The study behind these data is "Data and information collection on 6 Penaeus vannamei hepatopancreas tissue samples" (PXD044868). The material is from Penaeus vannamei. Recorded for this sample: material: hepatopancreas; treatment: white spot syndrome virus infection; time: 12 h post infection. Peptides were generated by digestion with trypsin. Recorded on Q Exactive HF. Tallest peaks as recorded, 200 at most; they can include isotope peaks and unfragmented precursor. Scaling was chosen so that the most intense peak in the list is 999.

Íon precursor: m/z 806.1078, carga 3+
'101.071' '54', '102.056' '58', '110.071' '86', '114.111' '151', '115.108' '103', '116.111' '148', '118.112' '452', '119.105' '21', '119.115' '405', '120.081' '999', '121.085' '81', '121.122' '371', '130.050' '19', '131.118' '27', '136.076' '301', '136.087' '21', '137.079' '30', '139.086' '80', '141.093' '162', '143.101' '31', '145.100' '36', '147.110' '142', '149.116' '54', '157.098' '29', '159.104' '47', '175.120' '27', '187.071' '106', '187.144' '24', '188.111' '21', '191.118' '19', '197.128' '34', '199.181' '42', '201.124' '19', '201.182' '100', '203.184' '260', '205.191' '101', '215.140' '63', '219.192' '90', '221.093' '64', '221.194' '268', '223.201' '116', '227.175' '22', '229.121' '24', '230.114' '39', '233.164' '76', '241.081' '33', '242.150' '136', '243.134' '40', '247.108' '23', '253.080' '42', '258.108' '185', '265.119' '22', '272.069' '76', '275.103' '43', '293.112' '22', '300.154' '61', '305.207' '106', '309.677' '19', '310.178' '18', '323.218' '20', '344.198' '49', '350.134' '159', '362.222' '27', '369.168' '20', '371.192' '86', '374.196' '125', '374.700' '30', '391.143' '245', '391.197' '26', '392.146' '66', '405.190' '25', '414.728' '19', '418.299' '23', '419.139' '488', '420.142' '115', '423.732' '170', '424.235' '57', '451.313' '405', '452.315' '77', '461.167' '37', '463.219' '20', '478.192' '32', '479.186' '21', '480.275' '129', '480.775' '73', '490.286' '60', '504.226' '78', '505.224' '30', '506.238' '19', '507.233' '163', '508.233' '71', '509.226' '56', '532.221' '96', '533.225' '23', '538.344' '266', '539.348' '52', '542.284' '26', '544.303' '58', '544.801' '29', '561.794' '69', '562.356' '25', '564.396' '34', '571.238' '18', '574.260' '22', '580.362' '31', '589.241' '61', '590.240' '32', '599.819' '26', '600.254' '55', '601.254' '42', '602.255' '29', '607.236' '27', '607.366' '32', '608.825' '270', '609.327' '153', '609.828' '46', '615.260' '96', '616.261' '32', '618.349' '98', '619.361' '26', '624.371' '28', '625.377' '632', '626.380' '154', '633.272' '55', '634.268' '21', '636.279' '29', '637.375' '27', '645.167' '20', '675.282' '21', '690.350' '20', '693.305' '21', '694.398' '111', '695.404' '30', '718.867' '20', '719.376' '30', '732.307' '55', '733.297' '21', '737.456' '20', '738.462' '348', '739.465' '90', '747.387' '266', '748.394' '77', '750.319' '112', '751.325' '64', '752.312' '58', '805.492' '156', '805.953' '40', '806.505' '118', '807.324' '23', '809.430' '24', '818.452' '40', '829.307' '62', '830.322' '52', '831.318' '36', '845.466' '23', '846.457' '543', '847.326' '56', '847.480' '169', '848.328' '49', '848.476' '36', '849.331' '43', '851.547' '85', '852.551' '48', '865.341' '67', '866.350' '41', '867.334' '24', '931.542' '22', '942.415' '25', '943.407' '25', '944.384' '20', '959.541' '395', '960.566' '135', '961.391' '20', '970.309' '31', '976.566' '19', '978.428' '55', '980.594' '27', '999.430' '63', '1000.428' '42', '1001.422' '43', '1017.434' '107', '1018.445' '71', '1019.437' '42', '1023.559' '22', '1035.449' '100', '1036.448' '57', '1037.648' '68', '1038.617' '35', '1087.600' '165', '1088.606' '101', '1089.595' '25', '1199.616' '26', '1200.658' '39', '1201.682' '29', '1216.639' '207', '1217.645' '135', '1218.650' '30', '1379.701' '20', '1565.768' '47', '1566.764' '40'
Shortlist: {"(+304.21)-GQQEVLQEYGELISSK(+304.21)": "confident, 99%"}
Modified residues: an iTRAQ 8-plex tag on the N-terminus and an iTRAQ 8-plex tag on K16 | Backbone bonds with an ion: 14 of 15 | Organism: Penaeus vannamei | Observed mass: 2415.302 Da | Order not shown by the fragments: G1-Q2
Marked peaks:
m/z 101.07: Q immonium
m/z 102.06: E immonium
m/z 114.11: reporter
m/z 115.11: reporter
m/z 116.11: reporter
m/z 118.11: reporter
m/z 119.11: reporter
m/z 119.12: reporter
m/z 121.12: reporter
m/z 136.08: Y immonium
m/z 137.08: Y immonium isotope
m/z 300.15: int GEL
m/z 350.13: int EYG
m/z 371.19: int LQE
m/z 451.31: y_1
m/z 452.32: y_1 isotope
m/z 463.22: int YGEL
m/z 478.19: int QEYG
m/z 490.29: b_2
m/z 538.34: y_2
m/z 539.35: y_2 isotope
m/z 607.37: y_3-H2O
m/z 618.35: b_3
m/z 625.38: y_3
m/z 626.38: y_3 isotope
m/z 738.46: y_4
m/z 739.47: y_4 isotope
m/z 747.39: b_4
m/z 748.39: b_4 isotope
m/z 846.46: b_5
m/z 851.55: y_5
m/z 852.55: y_5 isotope
m/z 931.54: a_6
m/z 959.54: b_6
m/z 980.59: y_6
m/z 1087.60: b_7
m/z 1088.61: b_7 isotope
m/z 1199.62: b_8-NH3
m/z 1200.66: y_8
m/z 1216.64: b_8
m/z 1217.65: b_8 isotope
m/z 1218.65: b_8 2nd isotope
m/z 1379.70: b_9
m/z 1565.77: b_11
m/z 1566.76: b_11 isotope